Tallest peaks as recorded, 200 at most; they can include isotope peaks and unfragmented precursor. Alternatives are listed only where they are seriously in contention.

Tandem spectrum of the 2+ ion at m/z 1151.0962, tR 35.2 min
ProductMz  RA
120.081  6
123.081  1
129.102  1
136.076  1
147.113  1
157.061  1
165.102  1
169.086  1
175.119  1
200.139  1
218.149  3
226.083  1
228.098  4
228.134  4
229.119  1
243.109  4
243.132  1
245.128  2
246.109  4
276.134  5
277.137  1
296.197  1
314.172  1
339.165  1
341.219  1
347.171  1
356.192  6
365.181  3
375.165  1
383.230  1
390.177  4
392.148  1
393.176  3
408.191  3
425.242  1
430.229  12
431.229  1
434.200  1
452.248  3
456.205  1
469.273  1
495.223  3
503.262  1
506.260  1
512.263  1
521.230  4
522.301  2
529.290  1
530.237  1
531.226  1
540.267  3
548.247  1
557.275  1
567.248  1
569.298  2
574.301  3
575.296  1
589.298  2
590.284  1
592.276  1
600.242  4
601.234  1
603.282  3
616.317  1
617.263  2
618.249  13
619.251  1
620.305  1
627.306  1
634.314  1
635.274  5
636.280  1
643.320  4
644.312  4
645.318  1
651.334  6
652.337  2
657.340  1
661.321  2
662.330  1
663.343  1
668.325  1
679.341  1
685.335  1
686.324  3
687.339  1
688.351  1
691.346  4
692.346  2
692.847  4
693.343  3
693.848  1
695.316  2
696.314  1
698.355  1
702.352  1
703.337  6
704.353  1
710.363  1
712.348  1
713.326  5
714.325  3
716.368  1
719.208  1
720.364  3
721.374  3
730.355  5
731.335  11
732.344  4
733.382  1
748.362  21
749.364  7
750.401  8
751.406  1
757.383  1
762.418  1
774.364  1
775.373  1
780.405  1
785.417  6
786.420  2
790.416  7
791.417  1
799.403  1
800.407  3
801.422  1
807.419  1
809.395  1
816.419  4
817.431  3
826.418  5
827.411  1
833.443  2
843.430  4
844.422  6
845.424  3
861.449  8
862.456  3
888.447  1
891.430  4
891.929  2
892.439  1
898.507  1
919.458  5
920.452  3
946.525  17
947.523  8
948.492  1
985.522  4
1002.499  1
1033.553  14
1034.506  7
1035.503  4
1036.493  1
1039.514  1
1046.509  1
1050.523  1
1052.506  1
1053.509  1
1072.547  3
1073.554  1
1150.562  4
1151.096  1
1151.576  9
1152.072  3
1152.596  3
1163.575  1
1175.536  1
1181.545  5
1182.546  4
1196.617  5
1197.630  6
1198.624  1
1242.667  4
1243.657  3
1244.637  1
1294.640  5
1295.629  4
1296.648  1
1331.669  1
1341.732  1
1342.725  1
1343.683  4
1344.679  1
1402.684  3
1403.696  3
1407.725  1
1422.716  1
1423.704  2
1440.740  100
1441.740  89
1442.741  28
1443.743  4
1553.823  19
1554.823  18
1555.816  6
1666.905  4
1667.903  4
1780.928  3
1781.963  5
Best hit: SSAFQNLLPFYSPVVEDFIK (almost certain, 99%)
Calculated monoisotopic mass: 2300.1729 Da; Mass error: +2.2 ppm; Explained intensity: 66%; Cleavages seen: 13 of 19; Source protein: Protein SAAL1 (SAAL1, Q96ER3); Organism: Homo sapiens; Neutral mass: 2300.178 Da; Order taken from the database: S1-A3, P13-V14, E16-I19
Ions assigned:
ion	m/z
imm(F)	120.081
y1-H2O	129.102
imm(Y)	136.076
y1	147.113
b2-H2O	157.061
int NL-CO	200.139
b3-H2O	228.098
int NL	228.134
int VE	229.119
int QN	243.109
int PF	245.128
b3	246.109
int FQ	276.134
int FQ isotope	277.137
int PVV	296.197
int NLL	341.219
int AFQ	347.171
int QNL	356.192
a4	365.181
b4-H2O	375.165
int SPVV	383.230
int FQN	390.177
int EDF	392.148
b4	393.176
int PFY	408.191
int PVVE	425.242
int SAFQ	434.200
int QNLL	469.273
int PFYS	495.223
int FQNL	503.262
b5	521.230
int PVVED	540.267
int PFYSP	592.276
b6-H2O	617.263
b6-NH3	618.249
b6-NH3 isotope	619.251
y5-NH3	634.314
b6	635.274
b6 isotope	636.280
y5	651.334
y5 isotope	652.337
y11-H2O++	663.343
int PFYSPV	691.346
int PFYSPV isotope	692.346
a7	720.364
b7-H2O	730.355
b7-NH3	731.335
b7-NH3 isotope	732.344
y6-NH3	733.382
b7	748.362
b7 isotope	749.364
y6	750.401
y6 isotope	751.406
b8-H2O	843.430
b8-NH3	844.422
b8-NH3 isotope	845.424
b8	861.449
b8 isotope	862.456
y8	946.525
y8 isotope	947.523
y9	1033.553
prec++	1151.096
y10	1196.617
y10 isotope	1197.630
y10 2nd isotope	1198.624
y11	1343.683
y11 isotope	1344.679
y12-H2O	1422.716
y12-NH3	1423.704
y12	1440.740
y12 isotope	1441.740
y12 2nd isotope	1442.741
y12 3rd isotope	1443.743
y13	1553.823
y13 isotope	1554.823
y13 2nd isotope	1555.816
y14	1666.905
y14 isotope	1667.903

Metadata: Derived from Homo sapiens. Recorded for this sample: run type: fraction series; strain: HEK293; material: cells; fraction: 06. Acquired with HCD fragmentation.